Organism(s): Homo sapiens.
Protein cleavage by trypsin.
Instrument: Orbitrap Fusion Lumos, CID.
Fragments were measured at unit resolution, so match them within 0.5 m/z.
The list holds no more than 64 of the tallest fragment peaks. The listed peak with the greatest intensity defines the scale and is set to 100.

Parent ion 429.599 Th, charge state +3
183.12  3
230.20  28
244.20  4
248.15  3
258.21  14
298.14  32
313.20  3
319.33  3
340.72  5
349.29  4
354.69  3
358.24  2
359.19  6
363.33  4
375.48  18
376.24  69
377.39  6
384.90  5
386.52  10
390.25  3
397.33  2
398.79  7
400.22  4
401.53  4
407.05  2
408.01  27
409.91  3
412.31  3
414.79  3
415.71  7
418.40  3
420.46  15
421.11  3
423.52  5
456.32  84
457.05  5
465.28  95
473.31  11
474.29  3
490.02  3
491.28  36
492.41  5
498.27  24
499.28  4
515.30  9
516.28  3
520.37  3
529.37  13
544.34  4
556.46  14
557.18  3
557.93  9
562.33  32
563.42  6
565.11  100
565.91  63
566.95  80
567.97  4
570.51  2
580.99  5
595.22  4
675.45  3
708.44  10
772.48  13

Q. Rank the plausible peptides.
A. (+229.16)-ERPLADK(+229.16), probability 99%

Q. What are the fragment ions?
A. [(258.21, "b2²⁺"), (358.24, "y1-H2O"), (363.33, "b4²⁺"), (376.24, "y1"), (377.39, "y1 iso1"), (386.52, "y5²⁺"), (398.79, "b5²⁺"), (456.32, "b6²⁺"), (465.28, "y6²⁺"), (473.31, "y2-H2O"), (491.28, "y2"), (492.41, "y2 iso1"), (498.27, "b2-NH3"), (499.28, "b2-NH3 iso1"), (515.30, "b2"), (516.28, "b2 iso1"), (544.34, "y3-H2O"), (562.33, "y3"), (563.42, "y3 iso1"), (675.45, "y4"), (708.44, "b4-NH3"), (772.48, "y5")]

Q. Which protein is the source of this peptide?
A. Transport and Golgi organization protein 1 homolog (MIA3, Q5JRA6), residues 813 to 819.